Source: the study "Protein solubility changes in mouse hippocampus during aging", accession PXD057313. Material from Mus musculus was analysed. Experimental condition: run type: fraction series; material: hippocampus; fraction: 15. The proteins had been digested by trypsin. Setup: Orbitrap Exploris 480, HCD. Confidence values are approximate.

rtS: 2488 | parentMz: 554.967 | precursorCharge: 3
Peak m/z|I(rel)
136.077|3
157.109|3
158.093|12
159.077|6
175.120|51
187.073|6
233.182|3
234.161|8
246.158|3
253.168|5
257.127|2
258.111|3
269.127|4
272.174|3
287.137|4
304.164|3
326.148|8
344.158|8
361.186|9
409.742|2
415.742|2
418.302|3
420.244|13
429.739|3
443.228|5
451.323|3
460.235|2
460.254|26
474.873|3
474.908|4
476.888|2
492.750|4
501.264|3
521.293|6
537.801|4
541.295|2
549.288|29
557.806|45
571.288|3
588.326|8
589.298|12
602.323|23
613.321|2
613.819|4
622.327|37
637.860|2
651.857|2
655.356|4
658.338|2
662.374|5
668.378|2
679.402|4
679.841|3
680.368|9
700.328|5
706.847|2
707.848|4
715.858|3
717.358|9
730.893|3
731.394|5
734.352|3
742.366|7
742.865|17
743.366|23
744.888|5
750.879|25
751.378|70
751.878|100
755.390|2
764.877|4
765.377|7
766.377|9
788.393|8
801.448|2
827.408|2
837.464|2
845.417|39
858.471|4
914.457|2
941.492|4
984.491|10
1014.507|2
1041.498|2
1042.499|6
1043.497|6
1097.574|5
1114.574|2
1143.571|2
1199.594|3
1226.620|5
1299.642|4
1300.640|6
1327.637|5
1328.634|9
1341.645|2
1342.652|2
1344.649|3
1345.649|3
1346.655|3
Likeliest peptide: [TMTpro]-DELRGAQEVGER
P(correct): 99%
Elemental formula: C62[13C]7H116N20[15N]2O25
Matched intensity: 50%
Bonds covered: 11 of 11
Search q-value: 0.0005
Source protein: Plectin (Plec, Q9QXS1)
Taxon: Mus musculus
Neutral mass: 1661.879 Da
Stretches of unproven order: none
Fragment ions:
  157.109 y1-H2O
  158.093 y1-NH3
  159.077 internal-GE-CO
  175.120 y1
  187.073 internal-GE
  257.127 internal-GAQ
  258.111 internal-QE
  287.137 y2-NH3
  304.164 y2
  344.158 y3-NH3
  361.186 y3
  409.742 b4^2
  420.244 b1
  429.739 b5-NH3^2
  443.228 y4-NH3
  460.254 y4
  492.750 y9-NH3^2
  501.264 y9^2
  521.293 a2
  537.801 b7^2
  549.288 b2
  557.806 y10^2
  571.288 y5-H2O
  589.298 y5
  602.323 b8^2
  613.321 y11-H2O^2
  613.819 y11-NH3^2
  622.327 y11^2
  651.857 b9^2
  662.374 b3
  680.368 b10^2
  700.328 y6-NH3
  717.358 y6
  744.888 b11^2
  788.393 y7
  801.448 b4-NH3
  827.408 y8-H2O
  845.417 y8
  858.471 b5-NH3
  984.491 y9-NH3
  1097.574 y10-NH3
  1226.620 y11-NH3